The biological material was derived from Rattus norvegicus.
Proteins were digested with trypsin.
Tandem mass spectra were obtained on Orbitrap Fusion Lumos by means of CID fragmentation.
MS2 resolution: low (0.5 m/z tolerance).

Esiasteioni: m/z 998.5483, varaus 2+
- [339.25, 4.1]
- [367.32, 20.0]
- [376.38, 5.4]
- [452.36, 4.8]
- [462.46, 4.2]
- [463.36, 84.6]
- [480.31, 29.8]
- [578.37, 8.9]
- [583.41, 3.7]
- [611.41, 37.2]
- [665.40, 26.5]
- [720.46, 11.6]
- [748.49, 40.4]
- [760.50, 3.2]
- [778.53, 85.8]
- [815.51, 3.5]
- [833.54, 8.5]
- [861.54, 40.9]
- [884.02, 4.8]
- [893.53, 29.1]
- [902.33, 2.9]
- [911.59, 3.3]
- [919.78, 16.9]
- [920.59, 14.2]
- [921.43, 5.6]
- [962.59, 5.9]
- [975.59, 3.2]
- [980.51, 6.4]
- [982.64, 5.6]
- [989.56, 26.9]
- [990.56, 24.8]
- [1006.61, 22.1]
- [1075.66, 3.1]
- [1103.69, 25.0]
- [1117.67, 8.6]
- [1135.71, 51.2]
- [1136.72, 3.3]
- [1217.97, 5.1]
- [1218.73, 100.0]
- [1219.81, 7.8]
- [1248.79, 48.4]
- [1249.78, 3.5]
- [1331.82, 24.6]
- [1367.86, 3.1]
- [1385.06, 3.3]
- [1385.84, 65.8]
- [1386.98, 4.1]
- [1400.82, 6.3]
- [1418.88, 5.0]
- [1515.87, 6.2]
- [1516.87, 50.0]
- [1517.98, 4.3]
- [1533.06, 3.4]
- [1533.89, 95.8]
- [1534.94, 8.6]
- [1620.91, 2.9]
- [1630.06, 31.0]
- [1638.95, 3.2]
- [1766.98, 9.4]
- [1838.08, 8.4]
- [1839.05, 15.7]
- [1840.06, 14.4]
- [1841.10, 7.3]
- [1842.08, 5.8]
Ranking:
#1 [TMT6plex]-HLMHLELDISDSK[TMT6plex] (prob. 0.99)
Molecular formula: C82[13C]8H148N20[15N]2O26S | Calculated mass: 1995.0865 Da | Matched intensity: 84% | Cleavages seen: 12 of 12 | Species: Rattus norvegicus
Annotation:
- [339.25, 4.1] "a1"
- [367.32, 20.0] "b1"
- [376.38, 5.4] "y1"
- [452.36, 4.8] "a2"
- [462.46, 4.2] "b2-H2O"
- [463.36, 84.6] "y2"
- [480.31, 29.8] "b2"
- [578.37, 8.9] "y3"
- [583.41, 3.7] "a3"
- [611.41, 37.2] "b3"
- [665.40, 26.5] "y4"
- [720.46, 11.6] "a4"
- [748.49, 40.4] "b4"
- [760.50, 3.2] "y5-H2O"
- [778.53, 85.8] "y5"
- [815.51, 3.5] "y12++"
- [833.54, 8.5] "a5"
- [861.54, 40.9] "b5"
- [884.02, 4.8] "?"
- [893.53, 29.1] "y6"
- [902.33, 2.9] "?"
- [911.59, 3.3] "?"
- [919.78, 16.9] "?"
- [920.59, 14.2] "?"
- [921.43, 5.6] "?"
- [962.59, 5.9] "a6"
- [975.59, 3.2] "?"
- [980.51, 6.4] "?"
- [982.64, 5.6] "?"
- [989.56, 26.9] "?"
- [990.56, 24.8] "?"
- [1006.61, 22.1] "y7"
- [1075.66, 3.1] "a7"
- [1103.69, 25.0] "b7"
- [1117.67, 8.6] "y8-H2O"
- [1135.71, 51.2] "y8"
- [1136.72, 3.3] "y8 M+1"
- [1217.97, 5.1] "?"
- [1218.73, 100.0] "b8"
- [1219.81, 7.8] "b8 M+1"
- [1248.79, 48.4] "y9"
- [1249.78, 3.5] "y9 M+1"
- [1331.82, 24.6] "b9"
- [1367.86, 3.1] "y10-H2O"
- [1385.06, 3.3] "?"
- [1385.84, 65.8] "y10"
- [1386.98, 4.1] "y10 M+1"
- [1400.82, 6.3] "b10-H2O"
- [1418.88, 5.0] "b10"
- [1515.87, 6.2] "b11-H2O"
- [1516.87, 50.0] "y11"
- [1517.98, 4.3] "y11 M+1"
- [1533.06, 3.4] "?"
- [1533.89, 95.8] "b11"
- [1534.94, 8.6] "b11 M+1"
- [1620.91, 2.9] "b12"
- [1630.06, 31.0] "y12"
- [1638.95, 3.2] "?"
- [1766.98, 9.4] "?"
- [1838.08, 8.4] "?"
- [1839.05, 15.7] "?"
- [1840.06, 14.4] "?"
- [1841.10, 7.3] "?"
- [1842.08, 5.8] "?"